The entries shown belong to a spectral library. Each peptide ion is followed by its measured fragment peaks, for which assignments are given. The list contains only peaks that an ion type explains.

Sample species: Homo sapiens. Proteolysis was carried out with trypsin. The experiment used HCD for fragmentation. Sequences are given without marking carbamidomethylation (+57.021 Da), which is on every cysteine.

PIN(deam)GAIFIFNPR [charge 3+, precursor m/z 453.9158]
120.081	80	imm. F
158.092	4	y_1-NH3
173.056	1	internal-N(deam)G
175.119	18	y_1
183.149	25	a_2
211.144	9	b_2
233.165	17	internal-IF-CO
242.150	2	internal-GAI
244.093	10	internal-N(deam)GA
255.145	28	y_2-NH3
261.161	6	internal-IF
262.118	4	internal-FN
272.171	20	y_2
326.170	27	b_3
357.175	6	internal-IN(deam)GA
369.188	8	y_3-NH3
375.203	1	internal-IFN
383.192	9	b_4
386.214	18	y_3
533.282	100	y_4
539.317	8	a_6
549.304	1	b_6-H2O
567.312	16	b_6
646.365	40	y_5
686.389	5	a_7
714.381	5	b_7
793.433	15	y_6
Assignment confidence: very strong, 99%

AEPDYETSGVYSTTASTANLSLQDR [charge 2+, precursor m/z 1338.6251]
175.120	14	y_1
376.151	28	internal-PDY
505.198	62	internal-EPDY
618.324	92	y_5
705.277	31	b_6
731.410	29	y_6
916.494	23	y_8
1017.528	23	y_9
1104.573	63	y_10
1175.615	33	y_11
1238.590	27	y_23^2+
1276.662	20	y_12
1377.689	59	y_13
1464.735	72	y_14
1627.812	100	y_15
Assignment confidence: very strong, 99%

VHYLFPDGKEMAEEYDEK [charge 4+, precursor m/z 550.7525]
102.055	27	imm. E
104.053	16	imm. M
110.072	22	imm. H
120.081	100	imm. F
129.102	56	y_1-H2O
130.086	20	y_1-NH3
136.076	45	imm. Y
147.112	32	y_1
219.122	10	b_2-H2O
237.134	40	b_2
258.145	20	y_2-H2O
276.154	25	y_2
391.183	14	y_3
400.197	52	b_3
513.280	30	b_4
554.242	13	y_4
632.354	8	a_5
660.348	22	b_5
664.782	8	y_11^2+
665.281	8	y_5-H2O
683.286	11	y_5
722.301	7	y_12^2+
762.320	7	y_13-NH3^2+
770.824	15	y_13^2+
812.325	7	y_6
883.366	9	y_7
1014.401	7	y_8
1143.444	7	y_9
Assignment confidence: very strong, 99%